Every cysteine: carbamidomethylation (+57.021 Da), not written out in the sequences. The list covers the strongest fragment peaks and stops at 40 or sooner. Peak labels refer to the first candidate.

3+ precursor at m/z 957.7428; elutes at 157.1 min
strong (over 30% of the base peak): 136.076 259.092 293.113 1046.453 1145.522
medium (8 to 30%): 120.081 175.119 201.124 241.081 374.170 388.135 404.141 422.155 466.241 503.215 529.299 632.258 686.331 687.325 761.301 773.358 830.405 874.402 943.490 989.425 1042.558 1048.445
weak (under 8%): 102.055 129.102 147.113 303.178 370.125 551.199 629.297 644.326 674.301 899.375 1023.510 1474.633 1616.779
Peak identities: y1 +R 175.12, y2 +Q 303.18, y3 +Y 466.24, y4 +Y 629.30, y5 +G 686.33, y6 +S 773.36, y7 +T 874.40, y8 +D 989.43, y9 +G 1046.45, y10 +V 1145.52, y13 +DDV 1474.63, b3 +[Gln->pyro-Glu]-QVY 374.17, b4 +E 503.22, b5 +E 632.26, b6 +E 761.30, internal EE-H2O 241.08, internal EE 259.09, internal YE 293.11, internal EEE-H2O 370.13, internal EEE 388.14, internal YEE 422.16, internal YEEE 551.20, immonium E 102.06, immonium Y 136.08
Likeliest peptide: [Gln->pyro-Glu]-QVYEEEYGSSLEDDVVGDTSGYYQR
Certainty: confident
Mods: cyclisation to pyroglutamate on the N-terminus; Elemental formula: C124H175N29O50; Share of listed intensity explained: 76%; Backbone bonds with an ion: 15 of 24; Protein: Annexin A5 (ANXA5, P08758); Location: 127-151; Taxon: Homo sapiens
Apparently also in the isolation window: ISVGSDSDLVIWDPDAVK, charge 2, m/z 958.49; its peaks: y1 147.11, b2 201.12, y5 529.30, y6 644.33, y7 830.41, y8 943.49, y9 1042.56, y15 1616.78

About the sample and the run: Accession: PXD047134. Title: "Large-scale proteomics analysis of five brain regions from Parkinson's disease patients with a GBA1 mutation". Material from Homo sapiens was analysed. Conditions of this sample: material: brain tissue; clinical group: idiopathic Parkinson's disease. Proteins were digested with trypsin. The fragmentation method was HCD, and the measurements were made on Q Exactive HF.